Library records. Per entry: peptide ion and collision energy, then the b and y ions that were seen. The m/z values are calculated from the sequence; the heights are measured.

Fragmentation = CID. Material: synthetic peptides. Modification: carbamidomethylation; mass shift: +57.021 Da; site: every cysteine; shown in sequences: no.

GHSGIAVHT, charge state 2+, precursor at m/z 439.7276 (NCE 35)
* x=195.088, i=560, label=b_2+
* x=257.124, i=170, label=y_2+
* x=282.120, i=180, label=b_3+
* x=311.669, i=20, label=b_7++
* x=339.141, i=30, label=b_4+
* x=342.687, i=40, label=y_7++
* x=356.193, i=50, label=y_3+
* x=380.198, i=1000, label=b_8++
* x=411.217, i=60, label=y_8++
* x=427.230, i=140, label=y_4+
* x=452.225, i=80, label=b_5+
* x=523.262, i=50, label=b_6+
* x=540.314, i=50, label=y_5+
* x=597.336, i=370, label=y_6+
* x=622.331, i=250, label=b_7+
* x=684.367, i=800, label=y_7+

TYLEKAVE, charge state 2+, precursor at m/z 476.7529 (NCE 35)
* x=148.060, i=60, label=y_1+
* x=247.129, i=20, label=y_2+
* x=265.118, i=390, label=b_2+
* x=344.697, i=20, label=y_6++
* x=378.202, i=80, label=b_3+
* x=403.226, i=20, label=b_7++
* x=426.229, i=30, label=y_7++
* x=446.261, i=40, label=y_4+
* x=507.245, i=20, label=b_4+
* x=575.304, i=180, label=y_5+
* x=688.388, i=1000, label=y_6+
* x=706.377, i=40, label=b_6+
* x=805.445, i=220, label=b_7+

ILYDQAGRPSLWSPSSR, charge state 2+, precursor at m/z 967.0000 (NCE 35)
* x=446.236, i=60, label=y_4+
* x=533.268, i=70, label=y_5+
* x=586.812, i=10, label=y_10++
* x=615.323, i=20, label=y_11++
* x=650.841, i=30, label=y_12++
* x=700.870, i=10, label=b_12++
* x=714.871, i=1000, label=y_13++
* x=719.347, i=70, label=y_6+
* x=772.384, i=40, label=y_14++
* x=832.431, i=30, label=y_7+
* x=853.916, i=30, label=y_15++
* x=910.458, i=30, label=y_16++
* x=917.484, i=180, label=b_8+
* x=919.463, i=40, label=y_8+
* x=1016.516, i=420, label=y_9+
* x=1101.569, i=10, label=b_10+
* x=1214.653, i=50, label=b_11+
* x=1400.732, i=60, label=b_12+
* x=1487.764, i=70, label=b_13+
* x=1758.881, i=30, label=b_16+

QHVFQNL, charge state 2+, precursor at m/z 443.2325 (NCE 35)
* x=132.102, i=70, label=y_1+
* x=246.145, i=430, label=y_2+
* x=266.125, i=40, label=b_2+
* x=320.664, i=60, label=b_5++
* x=365.193, i=200, label=b_3+
* x=374.203, i=110, label=y_3+
* x=377.685, i=1000, label=b_6++
* x=379.203, i=130, label=y_6++
* x=512.262, i=150, label=b_4+
* x=521.272, i=150, label=y_4+
* x=620.340, i=50, label=y_5+
* x=640.320, i=640, label=b_5+
* x=754.363, i=460, label=b_6+

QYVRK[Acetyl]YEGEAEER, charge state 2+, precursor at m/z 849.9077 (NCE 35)
* x=292.129, i=30, label=b_2+
* x=304.162, i=540, label=y_2+
* x=391.198, i=20, label=b_3+
* x=410.178, i=30, label=y_7++
* x=433.204, i=40, label=y_3+
* x=491.709, i=10, label=y_8++
* x=504.241, i=450, label=y_4+
* x=505.259, i=80, label=b_7++
* x=533.769, i=20, label=b_8++
* x=547.299, i=90, label=b_4+
* x=598.291, i=30, label=b_9++
* x=633.284, i=60, label=y_5+
* x=654.813, i=80, label=y_10++
* x=690.305, i=1000, label=y_6+
* x=698.331, i=220, label=b_11++
* x=704.347, i=90, label=y_11++
* x=717.404, i=50, label=b_5+
* x=762.852, i=50, label=b_12++
* x=785.878, i=230, label=y_12++
* x=819.348, i=310, label=y_7+
* x=880.468, i=80, label=b_6+
* x=982.411, i=370, label=y_8+
* x=1009.510, i=830, label=b_7+
* x=1066.532, i=50, label=b_8+
* x=1152.517, i=380, label=y_9+
* x=1195.574, i=520, label=b_9+
* x=1266.611, i=110, label=b_10+
* x=1395.654, i=850, label=b_11+
* x=1407.686, i=20, label=y_11+
* x=1524.697, i=360, label=b_12+

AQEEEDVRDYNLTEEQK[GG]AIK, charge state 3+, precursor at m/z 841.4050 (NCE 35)
* x=260.197, i=10, label=y_2+
* x=329.146, i=20, label=b_3+
* x=331.234, i=30, label=y_3+
* x=415.740, i=30, label=y_6++
* x=458.188, i=60, label=b_4+
* x=480.261, i=30, label=y_7++
* x=530.785, i=70, label=y_8++
* x=573.372, i=140, label=y_4+
* x=587.231, i=170, label=b_5+
* x=618.262, i=30, label=b_10++
* x=644.349, i=100, label=y_10++
* x=675.284, i=170, label=b_11++
* x=701.430, i=190, label=y_5+
* x=702.258, i=110, label=b_6+
* x=725.880, i=200, label=y_11++
* x=731.826, i=90, label=b_12++
* x=782.350, i=120, label=b_13++
* x=783.394, i=110, label=y_12++
* x=801.326, i=160, label=b_7+
* x=830.473, i=800, label=y_6+
* x=846.871, i=30, label=b_14++
* x=861.444, i=90, label=y_13++
* x=911.392, i=210, label=b_15++
* x=957.427, i=50, label=b_8+
* x=959.516, i=250, label=y_7+
* x=968.492, i=130, label=y_15++
* x=975.422, i=50, label=b_16++
* x=1033.013, i=230, label=y_16++
* x=1060.563, i=480, label=y_8+
* x=1072.454, i=70, label=b_9+
* x=1096.491, i=150, label=b_17++
* x=1097.535, i=350, label=y_17++
* x=1132.009, i=110, label=b_18++
* x=1162.056, i=1000, label=y_18++
* x=1173.647, i=70, label=y_9+
* x=1188.551, i=380, label=b_19++
* x=1226.085, i=30, label=y_19++
* x=1235.517, i=100, label=b_10+
* x=1287.690, i=20, label=y_10+
* x=1349.560, i=100, label=b_11+
* x=1462.645, i=70, label=b_12+
* x=1563.692, i=40, label=b_13+
* x=1949.836, i=30, label=b_16+

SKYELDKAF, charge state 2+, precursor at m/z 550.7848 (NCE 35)
* x=166.086, i=60, label=y_1+
* x=216.134, i=260, label=b_2+
* x=237.123, i=100, label=y_2+
* x=297.168, i=20, label=y_5++
* x=361.690, i=70, label=y_6++
* x=365.218, i=160, label=y_3+
* x=368.679, i=10, label=b_6++
* x=379.198, i=160, label=b_3+
* x=432.727, i=40, label=b_7++
* x=443.221, i=50, label=y_7++
* x=468.245, i=630, label=b_8++
* x=480.245, i=200, label=y_4+
* x=507.269, i=170, label=y_8++
* x=508.240, i=130, label=b_4+
* x=593.329, i=210, label=y_5+
* x=621.324, i=110, label=b_5+
* x=722.372, i=290, label=y_6+
* x=736.351, i=220, label=b_6+
* x=864.446, i=310, label=b_7+
* x=885.435, i=1000, label=y_7+
* x=935.483, i=150, label=b_8+

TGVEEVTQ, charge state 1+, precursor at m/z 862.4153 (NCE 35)
* x=347.193, i=40, label=y_3+
* x=387.187, i=70, label=b_4+
* x=476.235, i=100, label=y_4+
* x=516.230, i=300, label=b_5+
* x=605.278, i=160, label=y_5+
* x=615.298, i=950, label=b_6+
* x=704.346, i=100, label=y_6+
* x=716.346, i=1000, label=b_7+
* x=761.368, i=60, label=y_7+

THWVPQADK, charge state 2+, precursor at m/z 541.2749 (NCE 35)
* x=239.114, i=360, label=b_2+
* x=262.140, i=20, label=y_2+
* x=333.177, i=20, label=y_3+
* x=425.193, i=200, label=b_3+
* x=461.235, i=10, label=y_4+
* x=490.751, i=100, label=y_8++
* x=524.262, i=170, label=b_4+
* x=558.288, i=260, label=y_5+
* x=657.357, i=210, label=y_6+
* x=749.373, i=20, label=b_6+
* x=820.410, i=60, label=b_7+
* x=843.436, i=1000, label=y_7+
* x=935.437, i=30, label=b_8+

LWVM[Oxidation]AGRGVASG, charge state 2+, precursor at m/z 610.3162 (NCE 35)
* x=234.108, i=120, label=y_3+
* x=300.171, i=190, label=b_2+
* x=390.198, i=50, label=y_5+
* x=399.239, i=70, label=b_3+
* x=415.721, i=20, label=b_7++
* x=444.231, i=50, label=b_8++
* x=460.735, i=200, label=y_10++
* x=493.766, i=470, label=b_9++
* x=529.284, i=1000, label=b_10++
* x=546.299, i=160, label=y_6+
* x=553.774, i=220, label=y_11++
* x=572.800, i=900, label=b_11++
* x=603.321, i=110, label=y_7+
* x=617.312, i=20, label=b_5+
* x=674.333, i=160, label=b_6+
* x=821.393, i=200, label=y_9+
* x=830.434, i=180, label=b_7+
* x=887.456, i=50, label=b_8+
* x=920.462, i=420, label=y_10+
* x=986.524, i=630, label=b_9+
* x=1057.561, i=200, label=b_10+

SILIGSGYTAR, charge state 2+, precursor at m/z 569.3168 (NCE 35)
* x=175.119, i=40, label=y_1+
* x=201.123, i=150, label=b_2+
* x=246.156, i=30, label=y_2+
* x=314.207, i=450, label=b_3+
* x=347.204, i=70, label=y_3+
* x=412.717, i=30, label=y_8++
* x=427.292, i=330, label=b_4+
* x=469.259, i=450, label=y_9++
* x=484.313, i=120, label=b_5+
* x=510.267, i=90, label=y_4+
* x=628.366, i=50, label=b_7+
* x=654.321, i=220, label=y_6+
* x=711.342, i=1000, label=y_7+
* x=791.430, i=40, label=b_8+
* x=824.426, i=350, label=y_8+
* x=892.477, i=30, label=b_9+
* x=937.510, i=210, label=y_9+
* x=963.515, i=20, label=b_10+

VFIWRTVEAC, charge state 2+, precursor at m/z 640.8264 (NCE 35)
* x=179.048, i=10, label=y_1+
* x=247.144, i=260, label=b_2+
* x=250.086, i=370, label=y_2+
* x=360.228, i=130, label=b_3+
* x=379.128, i=240, label=y_3+
* x=451.766, i=290, label=b_7++
* x=478.197, i=60, label=y_4+
* x=516.287, i=30, label=b_8++
* x=517.758, i=540, label=y_8++
* x=546.307, i=120, label=b_4+
* x=551.806, i=160, label=b_9++
* x=579.244, i=200, label=y_5+
* x=591.292, i=100, label=y_9++
* x=702.409, i=270, label=b_5+
* x=735.345, i=260, label=y_6+
* x=803.456, i=130, label=b_6+
* x=902.525, i=990, label=b_7+
* x=921.425, i=680, label=y_7+
* x=1031.567, i=1000, label=b_8+
* x=1034.509, i=650, label=y_8+
* x=1102.604, i=790, label=b_9+
* x=1181.577, i=20, label=y_9+

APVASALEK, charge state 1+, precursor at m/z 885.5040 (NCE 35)
* x=268.166, i=160, label=b_3+
* x=276.155, i=20, label=y_2+
* x=339.203, i=110, label=b_4+
* x=389.239, i=120, label=y_3+
* x=426.235, i=180, label=b_5+
* x=460.277, i=220, label=y_4+
* x=497.272, i=370, label=b_6+
* x=547.309, i=480, label=y_5+
* x=610.356, i=450, label=b_7+
* x=618.346, i=640, label=y_6+
* x=717.414, i=130, label=y_7+
* x=739.398, i=1000, label=b_8+
* x=814.467, i=110, label=y_8+